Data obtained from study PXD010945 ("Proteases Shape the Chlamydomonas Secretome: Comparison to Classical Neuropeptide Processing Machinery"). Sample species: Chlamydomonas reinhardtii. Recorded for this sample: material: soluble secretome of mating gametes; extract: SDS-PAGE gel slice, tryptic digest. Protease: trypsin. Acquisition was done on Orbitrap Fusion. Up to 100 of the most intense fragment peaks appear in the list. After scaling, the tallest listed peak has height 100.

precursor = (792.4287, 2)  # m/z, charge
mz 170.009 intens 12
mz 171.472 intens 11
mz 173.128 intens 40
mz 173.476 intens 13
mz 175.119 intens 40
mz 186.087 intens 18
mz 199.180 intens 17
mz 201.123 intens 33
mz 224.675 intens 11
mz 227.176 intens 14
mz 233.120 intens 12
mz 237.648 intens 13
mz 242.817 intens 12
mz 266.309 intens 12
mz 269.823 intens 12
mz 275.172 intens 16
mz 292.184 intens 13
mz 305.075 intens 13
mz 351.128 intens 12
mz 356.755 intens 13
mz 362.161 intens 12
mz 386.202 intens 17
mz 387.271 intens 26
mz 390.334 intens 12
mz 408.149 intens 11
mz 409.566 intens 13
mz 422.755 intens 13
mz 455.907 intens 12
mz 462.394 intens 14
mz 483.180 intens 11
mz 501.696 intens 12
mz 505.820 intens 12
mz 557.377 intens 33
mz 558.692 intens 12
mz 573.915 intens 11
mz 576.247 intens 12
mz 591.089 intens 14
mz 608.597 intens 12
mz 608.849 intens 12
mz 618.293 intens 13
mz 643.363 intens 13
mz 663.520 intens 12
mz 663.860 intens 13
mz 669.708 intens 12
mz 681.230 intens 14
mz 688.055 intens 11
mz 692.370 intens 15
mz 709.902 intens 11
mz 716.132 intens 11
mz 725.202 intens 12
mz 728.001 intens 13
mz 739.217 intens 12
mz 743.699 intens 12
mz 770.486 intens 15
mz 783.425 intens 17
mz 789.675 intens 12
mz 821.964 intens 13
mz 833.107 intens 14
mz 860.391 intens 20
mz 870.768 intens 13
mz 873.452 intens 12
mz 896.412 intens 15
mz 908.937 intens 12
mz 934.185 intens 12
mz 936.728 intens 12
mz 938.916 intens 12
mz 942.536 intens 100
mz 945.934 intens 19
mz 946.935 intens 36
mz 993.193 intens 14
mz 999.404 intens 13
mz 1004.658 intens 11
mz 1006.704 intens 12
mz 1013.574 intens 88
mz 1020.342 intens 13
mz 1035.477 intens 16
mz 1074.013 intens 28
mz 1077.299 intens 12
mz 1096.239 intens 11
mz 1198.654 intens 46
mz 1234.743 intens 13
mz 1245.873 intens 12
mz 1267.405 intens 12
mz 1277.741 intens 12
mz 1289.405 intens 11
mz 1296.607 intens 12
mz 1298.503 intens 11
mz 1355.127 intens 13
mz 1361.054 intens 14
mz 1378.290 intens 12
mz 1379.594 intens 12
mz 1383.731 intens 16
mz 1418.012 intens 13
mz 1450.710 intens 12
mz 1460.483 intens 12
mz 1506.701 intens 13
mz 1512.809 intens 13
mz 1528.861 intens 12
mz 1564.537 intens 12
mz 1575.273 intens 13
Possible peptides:
1) SLGQGQAGDNVGLLVR - 0.99
Modified residues: none
Calculated mass: 1582.8427 Da
Intensity explained: 31%
Bonds covered: 9 of 15
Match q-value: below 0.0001
Protein's organism: Chlamydomonas reinhardtii
Observed mass: 1582.843 Da
Fragment annotation: 173.13 is a_2, 175.12 is y_1, 201.12 is b_2, 386.20 is b_4, 387.27 is y_3, 557.38 is y_5, 663.86 is y_13 2+, 692.37 is y_14 2+, 770.49 is y_7, 783.43 is precursor-H2O 2+, 942.54 is y_9, 1013.57 is y_10, 1198.65 is y_12, 1383.73 is y_14